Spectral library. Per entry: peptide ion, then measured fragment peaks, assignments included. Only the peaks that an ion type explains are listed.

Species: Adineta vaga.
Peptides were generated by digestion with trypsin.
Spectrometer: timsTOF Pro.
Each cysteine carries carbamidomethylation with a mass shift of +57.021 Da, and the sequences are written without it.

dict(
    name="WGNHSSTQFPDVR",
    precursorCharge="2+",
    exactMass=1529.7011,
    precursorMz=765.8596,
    mz_array=[274.188, 467.215, 486.270, 495.212, 582.240, 587.287, 633.333, 644.308, 664.312, 669.274, 672.819, 756.850, 757.350, 761.393, 770.319, 862.441, 881.356, 898.384, 949.473, 1036.506, 1045.445, 1173.568, 1257.535],
    intensity_array=[55, 28, 43, 22, 21, 13, 28, 15, 11, 10, 17, 33, 100, 7, 7, 16, 8, 8, 49, 34, 15, 5, 16],
    assignment=["y_2", "a_4", "y_4", "b_4", "b_5", "y_10²⁺", "y_5", "y_11²⁺", "y_12-NH3²⁺", "b_6", "y_12²⁺", "precursor-H2O²⁺", "precursor-NH3²⁺", "y_6", "b_7", "y_7", "b_8-NH3", "b_8", "y_8", "y_9", "b_9", "y_10", "b_11"]
)
P(correct): 99%

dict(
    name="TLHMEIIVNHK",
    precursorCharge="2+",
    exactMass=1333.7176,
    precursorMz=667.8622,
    mz_array=[352.199, 398.150, 487.261, 497.283, 551.798, 552.293, 560.802, 610.368, 612.283, 723.452, 725.366, 838.443, 852.495, 937.518, 966.515, 983.535, 1120.591],
    intensity_array=[60, 13, 43, 18, 13, 50, 100, 18, 43, 18, 29, 19, 42, 8, 16, 51, 11],
    assignment=["b_3", "internal-HME", "internal-MEII", "y_4", "y_9-H2O²⁺", "y_9-NH3²⁺", "y_9²⁺", "y_5", "b_5", "y_6", "b_6", "b_7", "y_7", "b_8", "y_8-NH3", "y_8", "y_9"]
)
P(correct): 99%